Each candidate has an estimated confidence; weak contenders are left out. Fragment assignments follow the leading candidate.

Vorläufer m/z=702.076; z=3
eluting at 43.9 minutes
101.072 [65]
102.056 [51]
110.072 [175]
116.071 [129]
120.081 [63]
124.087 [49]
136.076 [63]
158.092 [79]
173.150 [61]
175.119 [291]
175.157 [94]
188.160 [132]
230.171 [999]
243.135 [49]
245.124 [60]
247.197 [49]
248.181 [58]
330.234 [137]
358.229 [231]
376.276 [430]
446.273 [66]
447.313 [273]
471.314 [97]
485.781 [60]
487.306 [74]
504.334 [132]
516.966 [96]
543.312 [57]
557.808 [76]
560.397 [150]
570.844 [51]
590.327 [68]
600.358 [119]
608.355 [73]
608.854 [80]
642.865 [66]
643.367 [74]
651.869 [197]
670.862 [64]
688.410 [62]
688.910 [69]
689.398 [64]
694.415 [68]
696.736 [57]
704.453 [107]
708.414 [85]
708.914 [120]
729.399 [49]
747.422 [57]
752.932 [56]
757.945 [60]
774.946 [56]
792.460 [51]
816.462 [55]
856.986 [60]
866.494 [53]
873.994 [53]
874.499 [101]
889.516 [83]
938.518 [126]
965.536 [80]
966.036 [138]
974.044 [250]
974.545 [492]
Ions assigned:
175.119	y1 +R
590.327	y5
689.398	y6 +V
889.516	y8 +SI
688.410	y10++ +K[TMT6plex]E
752.932	y11++ +E
873.994	y13++ +LE
358.229	b1 +[TMT6plex]-Q
471.314	b2 +L
600.358	b3 +E
729.399	b4 +E
608.355	b6++ +K[TMT6plex]E
651.869	b7++ +S
708.414	b8++ +I
757.945	b9++ +V
158.092	y1-NH3
245.124	y2-NH3
642.865	b7-H2O++
792.460	b10-H2O++
856.986	b11-NH3++
330.234	a1
101.072	Imm-Q
102.056	Imm-E
230.171	intact tag
608.854	b6++ iso1
643.367	b7-H2O++ iso1
688.910	y10++ iso1
708.914	b8++ iso1
874.499	y13++ iso1
Top candidate: [TMT6plex]-QLEEK[TMT6plex]ESIVSQLSR, 99%
PTMs: a TMT 6/10/11-plex tag on the N-terminus and a TMT 6/10/11-plex tag on K5; Formula: C85[13C]8H160N22[15N]2O30; Calculated monoisotopic mass: 2103.1941 Da; Intensity explained: 47%; Protein's organism: Mus musculus; Neutral mass: 2103.206 Da

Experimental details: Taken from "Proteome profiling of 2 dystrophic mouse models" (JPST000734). Sample origin: Mus musculus. Experimental condition: strain: C57BL/6 background; material: tibialis anterior muscle; health: mixed: healthy and Duchenne muscular dystrophy models; time: 16 weeks of age; multiplexed genotypes: wild type, mdx, mdx52 (3 mice each); fraction: IEF fraction 70. The sample was digested using trypsin. The spectra come from Q Exactive, and fragmentation was by HCD.